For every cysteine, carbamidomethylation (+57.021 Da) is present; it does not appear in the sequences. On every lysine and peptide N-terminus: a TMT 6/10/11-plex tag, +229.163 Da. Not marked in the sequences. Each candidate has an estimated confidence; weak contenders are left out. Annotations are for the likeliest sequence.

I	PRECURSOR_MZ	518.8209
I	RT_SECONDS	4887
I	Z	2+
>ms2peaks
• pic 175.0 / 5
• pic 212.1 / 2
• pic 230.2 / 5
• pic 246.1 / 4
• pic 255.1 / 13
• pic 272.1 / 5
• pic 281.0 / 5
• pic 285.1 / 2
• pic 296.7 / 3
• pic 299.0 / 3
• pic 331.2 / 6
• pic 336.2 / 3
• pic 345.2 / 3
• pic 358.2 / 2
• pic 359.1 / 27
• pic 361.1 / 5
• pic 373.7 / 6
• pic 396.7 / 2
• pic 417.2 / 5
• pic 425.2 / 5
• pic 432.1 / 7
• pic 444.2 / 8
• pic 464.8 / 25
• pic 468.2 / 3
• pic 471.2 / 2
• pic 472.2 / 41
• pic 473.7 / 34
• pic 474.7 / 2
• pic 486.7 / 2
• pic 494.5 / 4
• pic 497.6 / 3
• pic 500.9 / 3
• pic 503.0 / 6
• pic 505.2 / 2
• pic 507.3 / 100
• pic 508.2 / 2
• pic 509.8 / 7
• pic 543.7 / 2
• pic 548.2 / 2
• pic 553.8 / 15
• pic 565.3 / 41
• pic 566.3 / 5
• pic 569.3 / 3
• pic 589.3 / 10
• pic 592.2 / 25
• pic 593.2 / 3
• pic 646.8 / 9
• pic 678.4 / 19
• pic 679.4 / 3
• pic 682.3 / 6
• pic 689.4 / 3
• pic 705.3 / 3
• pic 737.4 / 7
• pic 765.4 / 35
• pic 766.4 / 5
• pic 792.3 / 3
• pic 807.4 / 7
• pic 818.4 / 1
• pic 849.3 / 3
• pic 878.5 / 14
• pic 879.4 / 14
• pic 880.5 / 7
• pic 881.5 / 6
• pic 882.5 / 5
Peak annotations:
b(2)	472.2
y(5)	565.3
b(5)	765.4
b(1)	359.1
y(6)	678.4
y(2)-NH3	255.1
a(2)	444.2
a(5)	737.4
parent-H2O++	509.8
a(1)	331.2
y(5) iso1	566.3
b(5) iso1	766.4
y(2)	272.1
y(1)	175.0
b(3)	569.3
y(6) iso1	679.4
y(4)	468.2
Possible sequences:
#1 EIPPVPR 0.90
Modifications: only the fixed ones; Formula: C45[13C]4H82N11[15N]O12; Monoisotopic mass: 1035.6280 Da; Mass error: -0.7 ppm; Matched intensity: 38%; Bonds covered: 5 of 6; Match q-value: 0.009; Observed mass: 1035.627 Da

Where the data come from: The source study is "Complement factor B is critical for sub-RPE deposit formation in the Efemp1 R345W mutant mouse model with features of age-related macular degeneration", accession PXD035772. The biological source of the sample is Mus musculus. The proteins underwent trypsin digestion. Mass spectrometer: Orbitrap Fusion Lumos. Fragmentation method: CID. MS2 resolution: low (0.5 m/z tolerance).